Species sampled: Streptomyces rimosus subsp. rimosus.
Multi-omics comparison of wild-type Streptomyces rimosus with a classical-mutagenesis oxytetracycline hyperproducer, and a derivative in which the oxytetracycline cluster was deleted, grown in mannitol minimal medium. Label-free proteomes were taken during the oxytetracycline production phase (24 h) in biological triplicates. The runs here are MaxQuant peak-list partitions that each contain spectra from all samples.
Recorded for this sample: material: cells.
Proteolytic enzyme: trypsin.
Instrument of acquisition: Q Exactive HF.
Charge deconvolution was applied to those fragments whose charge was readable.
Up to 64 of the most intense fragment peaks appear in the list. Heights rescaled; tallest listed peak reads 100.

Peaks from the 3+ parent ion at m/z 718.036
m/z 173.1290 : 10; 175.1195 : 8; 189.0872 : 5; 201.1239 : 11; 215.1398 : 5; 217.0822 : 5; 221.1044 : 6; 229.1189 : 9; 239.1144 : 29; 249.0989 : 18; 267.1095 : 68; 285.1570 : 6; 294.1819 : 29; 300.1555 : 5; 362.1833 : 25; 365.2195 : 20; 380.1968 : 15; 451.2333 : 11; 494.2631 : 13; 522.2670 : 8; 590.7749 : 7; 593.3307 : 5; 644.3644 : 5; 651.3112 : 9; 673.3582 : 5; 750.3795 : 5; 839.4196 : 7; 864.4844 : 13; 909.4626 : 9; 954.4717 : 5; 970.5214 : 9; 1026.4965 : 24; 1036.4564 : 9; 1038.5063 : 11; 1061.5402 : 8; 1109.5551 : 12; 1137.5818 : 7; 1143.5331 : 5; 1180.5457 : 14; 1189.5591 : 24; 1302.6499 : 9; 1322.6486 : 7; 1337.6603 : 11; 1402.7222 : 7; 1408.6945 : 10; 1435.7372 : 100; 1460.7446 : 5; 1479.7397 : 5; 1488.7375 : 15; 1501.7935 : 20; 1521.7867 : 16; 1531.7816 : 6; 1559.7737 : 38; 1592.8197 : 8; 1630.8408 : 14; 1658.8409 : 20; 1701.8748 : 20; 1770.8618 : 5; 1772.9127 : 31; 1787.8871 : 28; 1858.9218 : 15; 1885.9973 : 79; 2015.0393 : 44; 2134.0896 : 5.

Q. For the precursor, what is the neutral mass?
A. Using (m/z − 1.00728) × 3, the mass is 2151.086 Da.

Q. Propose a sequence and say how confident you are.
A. HELAAEVGQRPNWAVEAFK 99%

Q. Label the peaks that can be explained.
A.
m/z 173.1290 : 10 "?"; 175.1195 : 8 "?"; 189.0872 : 5 "?"; 201.1239 : 11 "int. EV-CO"; 215.1398 : 5 "?"; 217.0822 : 5 "?"; 221.1044 : 6 "?"; 229.1189 : 9 "int. EV"; 239.1144 : 29 "a2"; 249.0989 : 18 "b2-H2O"; 267.1095 : 68 "b2"; 285.1570 : 6 "int. VGQ"; 294.1819 : 29 "y2"; 300.1555 : 5 "int. AEV"; 362.1833 : 25 "b3-H2O"; 365.2195 : 20 "y3"; 380.1968 : 15 "b3"; 451.2333 : 11 "b4"; 494.2631 : 13 "y4"; 522.2670 : 8 "b5"; 590.7749 : 7 "?"; 593.3307 : 5 "y5"; 644.3644 : 5 "?"; 651.3112 : 9 "b6"; 673.3582 : 5 "y11^2+"; 750.3795 : 5 "b7"; 839.4196 : 7 "?"; 864.4844 : 13 "?"; 909.4626 : 9 "?"; 954.4717 : 5 "?"; 970.5214 : 9 "?"; 1026.4965 : 24 "?"; 1036.4564 : 9 "?"; 1038.5063 : 11 "?"; 1061.5402 : 8 "y9"; 1109.5551 : 12 "?"; 1137.5818 : 7 "?"; 1143.5331 : 5 "?"; 1180.5457 : 14 "?"; 1189.5591 : 24 "?"; 1302.6499 : 9 "b12"; 1322.6486 : 7 "?"; 1337.6603 : 11 "?"; 1402.7222 : 7 "y12"; 1408.6945 : 10 "?"; 1435.7372 : 100 "?"; 1460.7446 : 5 "a13"; 1479.7397 : 5 "?"; 1488.7375 : 15 "b13"; 1501.7935 : 20 "y13"; 1521.7867 : 16 "?"; 1531.7816 : 6 "a14"; 1559.7737 : 38 "b14"; 1592.8197 : 8 "?"; 1630.8408 : 14 "y14"; 1658.8409 : 20 "b15"; 1701.8748 : 20 "y15"; 1770.8618 : 5 "b16-NH3"; 1772.9127 : 31 "y16"; 1787.8871 : 28 "b16"; 1858.9218 : 15 "b17"; 1885.9973 : 79 "y17"; 2015.0393 : 44 "y18"; 2134.0896 : 5 "?".

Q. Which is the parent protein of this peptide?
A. carbonic anhydrase (mtcA1, A0ABY3Z9C0), residues 124 to 142.

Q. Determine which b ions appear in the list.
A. b2, b3, b4, b5, b6, b7, b12, b13, b14, b15, b16 and b17.

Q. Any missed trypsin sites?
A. None present.

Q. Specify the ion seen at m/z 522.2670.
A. At m/z 522.2670 the ion is b5, which denotes the first 5 residues (HELAA), charge 1+.